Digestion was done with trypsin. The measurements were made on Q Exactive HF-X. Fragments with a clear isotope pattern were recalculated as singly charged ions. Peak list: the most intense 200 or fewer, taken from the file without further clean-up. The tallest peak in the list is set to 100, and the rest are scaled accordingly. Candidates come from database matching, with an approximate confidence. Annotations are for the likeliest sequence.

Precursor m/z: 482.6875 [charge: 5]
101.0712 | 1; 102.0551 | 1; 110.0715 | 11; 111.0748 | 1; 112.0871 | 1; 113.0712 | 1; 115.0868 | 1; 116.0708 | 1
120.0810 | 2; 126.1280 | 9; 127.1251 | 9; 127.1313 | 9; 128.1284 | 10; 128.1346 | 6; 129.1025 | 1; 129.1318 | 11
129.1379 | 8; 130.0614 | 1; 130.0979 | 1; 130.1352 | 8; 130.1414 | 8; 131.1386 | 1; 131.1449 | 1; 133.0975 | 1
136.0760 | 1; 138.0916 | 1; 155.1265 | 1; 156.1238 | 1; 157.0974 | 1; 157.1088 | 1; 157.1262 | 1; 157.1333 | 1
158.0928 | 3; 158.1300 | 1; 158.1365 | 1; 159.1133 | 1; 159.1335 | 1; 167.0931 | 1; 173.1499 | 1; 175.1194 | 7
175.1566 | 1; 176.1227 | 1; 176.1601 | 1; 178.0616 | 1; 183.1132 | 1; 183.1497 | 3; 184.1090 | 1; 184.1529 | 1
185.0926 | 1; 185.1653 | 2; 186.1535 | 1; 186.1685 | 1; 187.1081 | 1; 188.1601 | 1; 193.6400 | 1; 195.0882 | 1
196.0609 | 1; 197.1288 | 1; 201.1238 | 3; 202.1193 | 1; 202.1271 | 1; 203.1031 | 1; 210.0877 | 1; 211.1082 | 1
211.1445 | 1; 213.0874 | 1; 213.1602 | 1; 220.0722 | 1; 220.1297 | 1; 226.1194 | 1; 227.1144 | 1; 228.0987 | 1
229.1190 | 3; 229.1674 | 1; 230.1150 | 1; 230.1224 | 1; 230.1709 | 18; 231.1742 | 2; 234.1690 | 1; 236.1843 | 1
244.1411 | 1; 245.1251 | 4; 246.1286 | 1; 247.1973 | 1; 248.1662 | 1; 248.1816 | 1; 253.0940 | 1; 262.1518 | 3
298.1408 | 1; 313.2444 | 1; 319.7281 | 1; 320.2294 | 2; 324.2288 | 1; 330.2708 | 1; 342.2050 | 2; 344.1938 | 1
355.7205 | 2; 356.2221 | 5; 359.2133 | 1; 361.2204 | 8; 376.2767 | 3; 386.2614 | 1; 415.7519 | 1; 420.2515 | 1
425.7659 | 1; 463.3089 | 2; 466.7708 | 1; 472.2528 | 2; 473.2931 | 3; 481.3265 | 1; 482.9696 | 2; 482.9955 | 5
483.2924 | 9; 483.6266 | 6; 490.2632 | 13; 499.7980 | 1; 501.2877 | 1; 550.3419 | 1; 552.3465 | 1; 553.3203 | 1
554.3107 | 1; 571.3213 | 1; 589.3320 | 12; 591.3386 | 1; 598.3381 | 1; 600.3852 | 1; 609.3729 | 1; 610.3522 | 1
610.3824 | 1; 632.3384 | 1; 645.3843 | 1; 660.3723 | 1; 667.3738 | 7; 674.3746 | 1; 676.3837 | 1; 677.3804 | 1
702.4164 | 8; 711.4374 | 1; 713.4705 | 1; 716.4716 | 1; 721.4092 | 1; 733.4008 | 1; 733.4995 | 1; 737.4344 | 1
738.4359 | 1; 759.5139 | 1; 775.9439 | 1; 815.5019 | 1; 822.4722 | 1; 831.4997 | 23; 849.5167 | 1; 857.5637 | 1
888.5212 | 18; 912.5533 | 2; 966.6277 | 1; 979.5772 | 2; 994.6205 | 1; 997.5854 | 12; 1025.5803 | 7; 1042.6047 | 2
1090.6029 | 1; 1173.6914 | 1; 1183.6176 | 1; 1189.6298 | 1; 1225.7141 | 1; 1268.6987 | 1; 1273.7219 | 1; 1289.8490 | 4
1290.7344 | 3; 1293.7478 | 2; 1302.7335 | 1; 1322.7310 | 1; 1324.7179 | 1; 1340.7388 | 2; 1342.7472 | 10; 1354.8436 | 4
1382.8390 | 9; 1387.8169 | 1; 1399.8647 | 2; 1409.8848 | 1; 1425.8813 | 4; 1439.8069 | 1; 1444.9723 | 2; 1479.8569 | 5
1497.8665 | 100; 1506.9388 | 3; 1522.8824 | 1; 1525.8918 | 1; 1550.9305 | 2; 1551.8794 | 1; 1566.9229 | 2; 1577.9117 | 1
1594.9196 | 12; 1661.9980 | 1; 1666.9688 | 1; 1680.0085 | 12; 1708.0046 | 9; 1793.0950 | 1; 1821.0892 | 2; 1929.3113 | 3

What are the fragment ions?
175.1194  y(1)+
262.1518  y(2)+
361.2204  y(3)+
490.2632  y(4)+
589.3320  y(5)+
702.4164  y(6)+
815.5019  y(7)+
912.5533  y(8)+
359.2133  b(1)+
716.4716  b(2)+
831.4997  b(3)+
888.5212  b(4)+
1025.5803  b(5)+
1382.8390  b(6)+
1497.8665  b(7)+
1594.9196  b(8)+
1708.0046  b(9)+
1821.0892  b(10)+
157.1088  y(1)-H2O+
158.0928  y(1)-NH3+
244.1411  y(2)-H2O+
245.1251  y(2)-NH3+
344.1938  y(3)-NH3+
472.2528  y(4)-H2O+
571.3213  y(5)-H2O+
1479.8569  b(7)-H2O+
997.5854  a(5)+
1354.8436  a(6)+
1566.9229  a(8)+
1680.0085  a(9)+
1793.0950  a(10)+
159.1133  internal-VS-CO
167.0931  internal-GH-CO
183.1497  internal-PL-CO
185.0926  internal-DP-CO
185.1653  internal-LV-CO
187.1081  internal-VS
195.0882  internal-GH
201.1238  internal-VE-CO
211.1082  internal-VE-H2O
211.1445  internal-PL
213.0874  internal-DP
213.1602  internal-LV
229.1190  internal-VE
324.2288  internal-PLL
342.2050  internal-LVE
473.2931  internal-K(+229.16)D
552.3465  internal-GHK(+229.16)
610.3522  internal-HK(+229.16)D
667.3738  internal-K(+229.16)DGH
102.0551  immonium E
110.0715  immonium H
112.0871  immonium R-NH3
230.1709  intact tag
126.1280  tag reporter
127.1251  tag reporter
127.1313  tag reporter
128.1284  tag reporter
128.1346  tag reporter
129.1318  tag reporter
129.1379  tag reporter
130.1352  tag reporter
130.1414  tag reporter
131.1386  tag reporter
131.1449  tag reporter
111.0748  immonium H isotope
176.1227  y(1)+ isotope
184.1529  internal-PL-CO isotope
186.1685  internal-LV-CO isotope
202.1271  internal-VE-CO isotope
230.1224  internal-VE isotope
231.1742  intact tag isotope
246.1286  y(2)-NH3+ isotope

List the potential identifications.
{"(+229.16)-EK(+229.16)DGHK(+229.16)DPLLVEVSR": 0.99}

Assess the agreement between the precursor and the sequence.
m/z calculated: 482.6872. Resulting error: +0.6 ppm.

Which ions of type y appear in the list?
y1, y2, y3, y4, y5, y6, y7 and y8.

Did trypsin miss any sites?
The chain stayed uncut after K2 and K6, which makes 2.